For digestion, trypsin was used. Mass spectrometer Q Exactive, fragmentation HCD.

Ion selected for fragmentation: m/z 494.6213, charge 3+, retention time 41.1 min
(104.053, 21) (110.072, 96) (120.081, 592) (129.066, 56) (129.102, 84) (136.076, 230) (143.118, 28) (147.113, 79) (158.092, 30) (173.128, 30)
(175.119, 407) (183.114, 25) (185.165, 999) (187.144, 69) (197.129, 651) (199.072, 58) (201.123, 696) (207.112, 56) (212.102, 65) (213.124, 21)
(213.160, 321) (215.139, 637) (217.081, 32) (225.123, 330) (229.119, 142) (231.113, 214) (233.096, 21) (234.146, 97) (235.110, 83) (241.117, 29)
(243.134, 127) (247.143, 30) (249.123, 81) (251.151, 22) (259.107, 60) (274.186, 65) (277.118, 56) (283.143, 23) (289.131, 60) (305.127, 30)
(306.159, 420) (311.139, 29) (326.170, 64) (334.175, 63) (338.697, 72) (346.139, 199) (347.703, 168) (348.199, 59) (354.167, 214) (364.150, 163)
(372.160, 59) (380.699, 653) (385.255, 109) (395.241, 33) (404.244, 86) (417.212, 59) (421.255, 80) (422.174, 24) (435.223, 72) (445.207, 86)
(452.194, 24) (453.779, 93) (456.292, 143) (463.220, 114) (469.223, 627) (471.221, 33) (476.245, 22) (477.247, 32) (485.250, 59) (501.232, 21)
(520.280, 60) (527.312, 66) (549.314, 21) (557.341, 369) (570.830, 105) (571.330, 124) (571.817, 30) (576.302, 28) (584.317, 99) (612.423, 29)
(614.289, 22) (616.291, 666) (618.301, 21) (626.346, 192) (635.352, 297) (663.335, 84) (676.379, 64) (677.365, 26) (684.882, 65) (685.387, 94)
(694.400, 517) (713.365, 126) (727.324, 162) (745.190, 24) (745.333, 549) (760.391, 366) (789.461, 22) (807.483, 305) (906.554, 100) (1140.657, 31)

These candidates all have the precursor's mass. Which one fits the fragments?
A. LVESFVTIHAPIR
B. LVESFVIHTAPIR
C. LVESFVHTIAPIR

B, which is LVESFVIHTAPIR.

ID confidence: secure
Labelled peaks:
175.12,y1
385.26,y3
456.29,y4
557.34,y5
694.40,y6
347.70,y6 2+
807.48,y7
404.24,y7 2+
906.55,y8
453.78,y8 2+
527.31,y9 2+
1140.66,y10
570.83,y10 2+
635.35,y11 2+
684.88,y12 2+
213.16,b2
576.30,b5
158.09,y1-NH3
338.70,y6-H2O 2+
395.24,y7-H2O 2+
626.35,y11-H2O 2+
185.17,a2
334.18,int SFV
346.14,int ESF-H2O
364.15,int ESF
463.22,int VESF
110.07,immonium H
120.08,immonium F
571.33,y10 2+ isotope
685.39,y12 2+ isotope